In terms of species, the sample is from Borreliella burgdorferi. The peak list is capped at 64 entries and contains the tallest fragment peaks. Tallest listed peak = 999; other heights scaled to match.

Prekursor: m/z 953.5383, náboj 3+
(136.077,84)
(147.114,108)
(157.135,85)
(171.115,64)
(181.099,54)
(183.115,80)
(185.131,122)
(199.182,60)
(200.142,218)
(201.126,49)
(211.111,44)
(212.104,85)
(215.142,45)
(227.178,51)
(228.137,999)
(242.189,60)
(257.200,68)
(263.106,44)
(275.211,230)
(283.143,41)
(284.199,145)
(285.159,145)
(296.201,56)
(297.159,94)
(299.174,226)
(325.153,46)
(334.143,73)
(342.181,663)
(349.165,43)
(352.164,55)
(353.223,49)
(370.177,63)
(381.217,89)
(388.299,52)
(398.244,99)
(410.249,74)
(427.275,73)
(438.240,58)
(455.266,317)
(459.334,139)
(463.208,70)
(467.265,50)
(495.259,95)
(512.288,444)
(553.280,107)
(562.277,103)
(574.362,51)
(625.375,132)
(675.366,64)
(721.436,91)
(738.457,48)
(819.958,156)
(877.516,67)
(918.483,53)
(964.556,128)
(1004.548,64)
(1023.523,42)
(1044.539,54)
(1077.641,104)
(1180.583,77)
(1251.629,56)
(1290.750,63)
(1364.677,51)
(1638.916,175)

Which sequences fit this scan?
1) [+42.0106]-ALN[+0.9840]IGIILSGGPAPGGHNVISGVFDAIKK, probability 0.99

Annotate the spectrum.
147.114 y1+ | 275.211 y2+ | 388.299 y3+ | 459.334 y4+ | 574.362 y5+ | 721.436 y6+ | 877.516 y8+ | 964.556 y9+ | 1077.641 y10+ | 1290.750 y12+ | 1638.916 y16+ | 819.958 y16++ | 1004.548 y21++ | 455.266 b4+ | 512.288 b5+ | 625.375 b6+ | 738.457 b7+ | 257.200 y2-H2O+ | 495.259 b5-NH3+ | 212.104 GGP internal | 283.143 GGPA internal | 284.199 IGI internal | 334.143 FDA internal | 349.165 PGGH internal | 463.208 PGGHN internal | 562.277 PGGHNV internal

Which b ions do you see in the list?
b4, b5, b6 and b7.